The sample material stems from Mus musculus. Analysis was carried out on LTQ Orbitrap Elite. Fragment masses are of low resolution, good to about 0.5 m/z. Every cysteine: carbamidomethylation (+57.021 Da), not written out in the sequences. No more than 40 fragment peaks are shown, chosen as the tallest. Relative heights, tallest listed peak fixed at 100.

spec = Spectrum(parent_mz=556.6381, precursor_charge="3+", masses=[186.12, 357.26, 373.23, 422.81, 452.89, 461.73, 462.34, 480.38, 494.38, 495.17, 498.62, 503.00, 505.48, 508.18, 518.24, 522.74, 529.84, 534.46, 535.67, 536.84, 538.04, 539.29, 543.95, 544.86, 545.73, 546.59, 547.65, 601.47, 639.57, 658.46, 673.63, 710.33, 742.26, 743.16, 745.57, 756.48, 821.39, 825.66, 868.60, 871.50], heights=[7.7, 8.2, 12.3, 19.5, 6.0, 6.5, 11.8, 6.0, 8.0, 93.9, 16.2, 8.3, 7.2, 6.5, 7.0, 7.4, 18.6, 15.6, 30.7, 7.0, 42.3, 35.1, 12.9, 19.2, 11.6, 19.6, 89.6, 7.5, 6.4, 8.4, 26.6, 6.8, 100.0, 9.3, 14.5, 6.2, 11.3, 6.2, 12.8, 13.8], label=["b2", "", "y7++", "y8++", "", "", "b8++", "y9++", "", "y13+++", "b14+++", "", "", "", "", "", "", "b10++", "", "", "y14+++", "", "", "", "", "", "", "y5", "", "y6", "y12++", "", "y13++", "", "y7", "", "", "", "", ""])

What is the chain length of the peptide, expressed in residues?
The peptide has 15 residues.

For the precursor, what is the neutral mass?
The m/z less the proton mass (1.00728), all multiplied by 3, is 1666.892 Da.

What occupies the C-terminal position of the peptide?
R, arginine.

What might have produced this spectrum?
1. GKHCILDVSGNAIKR - 0.99

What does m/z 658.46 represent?
The m/z 658.46 peak is y6, meaning the last 6 residues (GNAIKR), charge 1+.

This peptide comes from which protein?
Disks large homolog 2 (Dlg2, Q91XM9), residues 751 to 765 (shared; other genes: 2).

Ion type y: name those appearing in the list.
y5, y6, y7, y8, y9, y12, y13 and y14.

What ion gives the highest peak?
The ion at m/z 742.26 is y13++, corresponding to the last 13 residues (HCILDVSGNAIKR), charge 2+.